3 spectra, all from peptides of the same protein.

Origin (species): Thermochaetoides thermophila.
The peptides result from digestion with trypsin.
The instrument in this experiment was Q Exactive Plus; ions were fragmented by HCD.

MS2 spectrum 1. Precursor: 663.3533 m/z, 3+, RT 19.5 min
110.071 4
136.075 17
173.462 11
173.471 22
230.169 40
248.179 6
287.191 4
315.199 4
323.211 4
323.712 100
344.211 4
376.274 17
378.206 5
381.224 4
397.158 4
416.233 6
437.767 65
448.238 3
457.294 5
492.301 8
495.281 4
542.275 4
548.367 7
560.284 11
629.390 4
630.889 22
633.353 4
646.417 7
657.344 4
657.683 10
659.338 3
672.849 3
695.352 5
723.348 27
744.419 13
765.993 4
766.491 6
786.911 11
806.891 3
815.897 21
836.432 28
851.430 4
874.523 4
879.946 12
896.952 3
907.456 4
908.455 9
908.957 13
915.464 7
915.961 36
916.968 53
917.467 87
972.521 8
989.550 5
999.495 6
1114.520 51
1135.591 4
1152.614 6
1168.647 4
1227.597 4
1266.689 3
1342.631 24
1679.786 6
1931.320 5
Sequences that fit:
1. (tmt)-GEGSYLYDIDNRK(tmt) - 99%
Fragment matches:
- immonium Y, 136.075
- tag ion, 230.169
- b1, 287.191
- y3-NH3(2+), 315.199
- y3(2+), 323.712
- y1, 376.274
- y4(2+), 381.224
- b2, 416.233
- y5(2+), 437.767
- y6(2+), 495.281
- b4-H2O, 542.275
- b4, 560.284
- y3-NH3, 629.390
- y8(2+), 633.353
- y3, 646.417
- precursor-H2O(3+), 657.344
- precursor-H2O(3+)+i, 657.683
- a5, 695.352
- b5, 723.348
- y4-NH3, 744.419
- y11(2+), 786.911
- b12(2+), 806.891
- b6, 836.432
- y12(2+), 851.430
- y5, 874.523
- y6-NH3, 972.521
- y6, 989.550
- b7, 999.495
- b8, 1114.520
- y7-NH3, 1135.591
- y7, 1152.614
- b9, 1227.597
- b10, 1342.631

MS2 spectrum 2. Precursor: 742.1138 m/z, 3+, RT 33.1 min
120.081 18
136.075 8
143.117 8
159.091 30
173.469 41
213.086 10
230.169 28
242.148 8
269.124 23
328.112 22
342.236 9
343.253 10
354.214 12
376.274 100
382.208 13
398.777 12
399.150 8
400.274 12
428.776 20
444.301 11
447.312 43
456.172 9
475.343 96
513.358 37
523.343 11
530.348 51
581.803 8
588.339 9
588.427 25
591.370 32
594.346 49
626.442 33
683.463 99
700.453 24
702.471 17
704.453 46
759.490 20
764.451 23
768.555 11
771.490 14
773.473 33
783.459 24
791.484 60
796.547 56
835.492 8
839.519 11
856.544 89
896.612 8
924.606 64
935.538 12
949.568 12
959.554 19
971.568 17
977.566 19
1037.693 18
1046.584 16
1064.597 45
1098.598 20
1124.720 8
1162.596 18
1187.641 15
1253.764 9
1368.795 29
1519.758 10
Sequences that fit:
1. (tmt)-GLILGLQLSEDPGNIVK(tmt) - 99%
Fragment matches:
- int DP, 213.086
- tag ion, 230.169
- int LQ, 242.148
- int PGN, 269.124
- y1, 376.274
- int PGNI, 382.208
- int EDPG, 399.150
- b2, 400.274
- y6(2+), 428.776
- y2, 475.343
- b3, 513.358
- y3, 588.427
- b4, 626.442
- b5, 683.463
- y4, 702.471
- y5, 759.490
- a6, 768.555
- b6, 796.547
- y6-NH3, 839.519
- y6, 856.544
- a7, 896.612
- b7, 924.606
- y7, 971.568
- b8, 1037.693
- b9, 1124.720
- y9, 1187.641
- b10, 1253.764
- b11, 1368.795
Probably co-isolated: (tmt)-ITFLSWSPDDAGIM(ox)AK(tmt), charge 3, m/z 742.73; its peaks: b2 444.301, y2 447.312, b3 591.370, y3 594.346, b4 704.453, y5 764.451, b5 791.484, y6 835.492, b6 977.566, b7 1064.597, y9 1162.596, b12 1519.758

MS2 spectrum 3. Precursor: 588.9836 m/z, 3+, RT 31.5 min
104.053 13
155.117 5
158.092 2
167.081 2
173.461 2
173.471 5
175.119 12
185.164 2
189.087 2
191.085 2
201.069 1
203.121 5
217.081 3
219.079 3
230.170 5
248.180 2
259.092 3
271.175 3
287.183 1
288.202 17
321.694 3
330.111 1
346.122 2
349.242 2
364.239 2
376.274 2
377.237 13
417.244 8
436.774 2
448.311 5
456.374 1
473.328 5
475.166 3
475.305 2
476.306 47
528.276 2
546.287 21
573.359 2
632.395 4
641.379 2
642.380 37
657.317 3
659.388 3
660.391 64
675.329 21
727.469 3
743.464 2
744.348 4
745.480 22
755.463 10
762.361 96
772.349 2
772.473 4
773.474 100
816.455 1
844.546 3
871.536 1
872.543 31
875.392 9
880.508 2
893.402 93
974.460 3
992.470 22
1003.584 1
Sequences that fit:
1. (tmt)-FVPSLVMSEEEIR - 99%
Fragment matches:
- immonium M, 104.053
- y1-NH3, 158.092
- y1, 175.119
- int SE-CO, 189.087
- int MS-CO, 191.085
- int MS-H2O, 201.069
- int SE, 217.081
- int MS, 219.079
- tag ion, 230.170
- int EE, 259.092
- y2-NH3, 271.175
- y2, 288.202
- int SEE, 346.122
- a1, 349.242
- b1, 377.237
- y3, 417.244
- a2, 448.311
- int SEEE, 475.166
- b2, 476.306
- y4-H2O, 528.276
- y4, 546.287
- b3, 573.359
- a4, 632.395
- b4-H2O, 642.380
- y5-H2O, 657.317
- b4, 660.391
- y5, 675.329
- y6-H2O, 744.348
- a5, 745.480
- b5-H2O, 755.463
- y6, 762.361
- b5, 773.474
- a6, 844.546
- b6, 872.543
- y7-H2O, 875.392
- y7, 893.402
- y8-H2O, 974.460
- y8, 992.470
- b7, 1003.584

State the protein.
acetylornithine transaminase (CTHT_0015760, G0S227, Chaetomium thermophilum).

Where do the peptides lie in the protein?
GEGSYLYDIDNRK (71-83), GLILGLQLSEDPGNIVK (391-407), FVPSLVMSEEEIR (426-438).

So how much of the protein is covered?
43 of 452 residues (10%).